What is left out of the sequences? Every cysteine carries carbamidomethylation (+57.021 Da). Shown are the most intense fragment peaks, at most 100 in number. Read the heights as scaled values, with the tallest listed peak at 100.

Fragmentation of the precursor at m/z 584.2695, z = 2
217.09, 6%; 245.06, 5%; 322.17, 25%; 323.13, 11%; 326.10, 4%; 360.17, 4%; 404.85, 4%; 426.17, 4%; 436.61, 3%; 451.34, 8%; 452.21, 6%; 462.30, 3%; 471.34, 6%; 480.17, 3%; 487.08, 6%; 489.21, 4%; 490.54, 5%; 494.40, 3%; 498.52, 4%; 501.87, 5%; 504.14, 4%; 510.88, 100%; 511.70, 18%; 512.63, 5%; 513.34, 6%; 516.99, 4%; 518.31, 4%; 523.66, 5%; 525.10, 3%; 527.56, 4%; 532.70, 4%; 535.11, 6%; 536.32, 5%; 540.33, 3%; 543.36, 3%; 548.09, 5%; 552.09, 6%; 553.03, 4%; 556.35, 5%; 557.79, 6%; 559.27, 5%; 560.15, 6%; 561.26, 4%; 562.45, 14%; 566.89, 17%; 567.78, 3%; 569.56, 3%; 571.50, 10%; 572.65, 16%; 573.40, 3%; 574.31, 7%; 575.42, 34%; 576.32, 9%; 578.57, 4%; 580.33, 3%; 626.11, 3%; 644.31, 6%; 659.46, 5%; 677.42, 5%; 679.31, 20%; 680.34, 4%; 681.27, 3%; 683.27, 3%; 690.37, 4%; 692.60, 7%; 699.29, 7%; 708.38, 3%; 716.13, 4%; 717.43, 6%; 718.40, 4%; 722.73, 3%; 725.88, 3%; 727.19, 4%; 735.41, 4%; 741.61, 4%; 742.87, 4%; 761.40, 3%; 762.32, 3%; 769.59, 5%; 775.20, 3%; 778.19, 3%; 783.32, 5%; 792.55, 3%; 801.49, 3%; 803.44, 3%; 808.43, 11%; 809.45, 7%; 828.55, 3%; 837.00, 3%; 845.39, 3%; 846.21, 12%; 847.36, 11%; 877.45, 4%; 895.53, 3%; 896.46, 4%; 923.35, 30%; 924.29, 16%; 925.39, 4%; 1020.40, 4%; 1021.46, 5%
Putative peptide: FPDEVEEFR
Estimated confidence: 0.99
Other contenders: none found
Calculated mass: 1166.5244 Da; Cleavages seen: 7 of 8; Species: Ceratopteris richardii; Neutral mass: 1166.524 Da; Stretches of unproven order: F8-R9
Matched peaks: 217.09 is a2, 245.06 is b2, 322.17 is y2, 360.17 is b3, 451.34 is y3, 489.21 is b4, 510.88 is y8 2+, 575.42 is p-H2O 2+, 580.33 is y4, 679.31 is y5, 680.34 is y5 M+1, 699.29 is b6-H2O, 717.43 is b6, 808.43 is y6, 809.45 is y6 M+1, 846.21 is b7, 923.35 is y7, 924.29 is y7 M+1, 1020.40 is y8

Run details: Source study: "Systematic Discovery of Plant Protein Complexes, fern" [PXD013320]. Organism of origin: Ceratopteris richardii. Recorded for this sample: run type: fraction series; material: frond extract; extract: native extract, size exclusion chromatography. Digestion was done with trypsin. What were the spectra measured on? Orbitrap Fusion. Low-resolution MS/MS; allow 0.5 m/z on fragment masses.